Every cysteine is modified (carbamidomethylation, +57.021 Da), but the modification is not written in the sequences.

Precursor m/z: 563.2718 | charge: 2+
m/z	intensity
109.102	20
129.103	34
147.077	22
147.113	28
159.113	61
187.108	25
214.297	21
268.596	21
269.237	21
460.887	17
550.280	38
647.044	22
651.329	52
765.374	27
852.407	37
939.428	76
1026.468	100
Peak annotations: 147.11 y1 +K | 550.28 y5 | 651.33 y6 +T | 765.37 y7 +N | 852.41 y8 +S | 939.43 y9 +S | 1026.47 y10 +S | 187.11 b2 +VS | 129.10 y1-H2O | 159.11 a2
Putative peptide: VSSSNTSSTQK, near certain, 99%
Mods: none | Theoretical neutral mass: 1124.5309 Da | Precursor mass error: -1.7 ppm | Matched intensity: 77% | Backbone bonds with an ion: 7 of 10 | Precursor neutral mass: 1124.529 Da | Stretches of unproven order: S7-Q10

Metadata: Proteins were proteolysed with trypsin. Spectra from Q Exactive, fragmentation method HCD.